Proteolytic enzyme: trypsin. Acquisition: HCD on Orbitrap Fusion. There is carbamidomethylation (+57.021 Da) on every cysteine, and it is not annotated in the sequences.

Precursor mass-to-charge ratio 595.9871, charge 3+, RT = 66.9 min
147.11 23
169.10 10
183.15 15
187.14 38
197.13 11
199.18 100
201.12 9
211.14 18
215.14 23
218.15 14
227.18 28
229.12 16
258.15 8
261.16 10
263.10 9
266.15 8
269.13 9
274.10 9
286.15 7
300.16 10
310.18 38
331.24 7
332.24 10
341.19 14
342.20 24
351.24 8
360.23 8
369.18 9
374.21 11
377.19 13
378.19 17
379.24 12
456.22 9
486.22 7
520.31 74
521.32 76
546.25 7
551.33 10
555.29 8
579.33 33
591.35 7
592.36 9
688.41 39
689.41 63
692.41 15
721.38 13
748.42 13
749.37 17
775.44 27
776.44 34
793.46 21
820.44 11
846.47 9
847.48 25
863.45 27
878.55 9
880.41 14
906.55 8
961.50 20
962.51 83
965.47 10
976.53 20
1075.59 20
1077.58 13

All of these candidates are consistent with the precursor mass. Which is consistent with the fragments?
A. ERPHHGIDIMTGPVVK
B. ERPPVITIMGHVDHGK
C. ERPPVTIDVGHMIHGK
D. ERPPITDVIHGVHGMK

B, peptide ERPPVITIMGHVDHGK.

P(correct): 99%
Peak identities:
- 147.11: y1
- 269.13: b2-17
- 286.15: b2
- 341.19: y3
- 456.22: y4
- 551.33: a5
- 555.29: y5
- 579.33: b5
- 692.41: b6
- 749.37: y7
- 775.44: b7-18
- 793.46: b7
- 820.44: y15-17^2
- 878.55: a8
- 880.41: y8
- 906.55: b8
- 1077.58: b10-17